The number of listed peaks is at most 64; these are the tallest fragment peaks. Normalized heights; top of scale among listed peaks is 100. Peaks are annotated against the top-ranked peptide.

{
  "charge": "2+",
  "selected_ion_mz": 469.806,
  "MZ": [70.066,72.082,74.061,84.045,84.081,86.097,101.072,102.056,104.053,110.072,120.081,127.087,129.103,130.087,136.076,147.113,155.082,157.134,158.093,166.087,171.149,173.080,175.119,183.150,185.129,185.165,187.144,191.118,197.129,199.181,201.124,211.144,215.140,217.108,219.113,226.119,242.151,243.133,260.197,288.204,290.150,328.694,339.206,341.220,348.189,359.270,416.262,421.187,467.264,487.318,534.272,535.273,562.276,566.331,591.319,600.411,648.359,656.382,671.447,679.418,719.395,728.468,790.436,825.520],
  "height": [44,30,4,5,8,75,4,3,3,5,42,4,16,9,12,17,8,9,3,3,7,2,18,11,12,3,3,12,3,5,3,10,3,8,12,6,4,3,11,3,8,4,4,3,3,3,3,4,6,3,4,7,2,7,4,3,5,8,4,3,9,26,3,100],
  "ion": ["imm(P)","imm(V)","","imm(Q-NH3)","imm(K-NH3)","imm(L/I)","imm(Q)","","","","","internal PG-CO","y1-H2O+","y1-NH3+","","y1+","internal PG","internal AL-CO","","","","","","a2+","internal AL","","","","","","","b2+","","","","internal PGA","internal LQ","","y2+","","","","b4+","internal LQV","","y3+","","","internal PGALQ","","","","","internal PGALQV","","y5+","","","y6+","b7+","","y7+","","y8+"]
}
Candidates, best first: {"LPGALQVLK": "99%"}
PTMs: none | Formula: C44H79N11O11 | Cleavages seen: 7 of 8 | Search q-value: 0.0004 | From protein: BRO domain-containing protein 1 (SMACR_01835, A0A8S9A5V3) | Residues: 416-424 | Species: Sordaria macrospora | Precursor neutral mass: 937.597 Da

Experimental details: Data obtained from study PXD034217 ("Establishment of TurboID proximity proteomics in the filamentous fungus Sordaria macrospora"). Taxonomy: Sordaria macrospora. Recorded for this sample: material: mycelium; medium: Sordaria Westergaard's medium with 50 nM biotin and 40 mg/L arginine; time: 4 days growth; treatment: biotin boost 10 µM, 30 min; extract: biotin affinity purification (Strep-Tactin). The proteins were cleaved with trypsin. The instrument in this experiment was Q Exactive HF. The software merged each recognised isotope cluster into one peak at charge 1.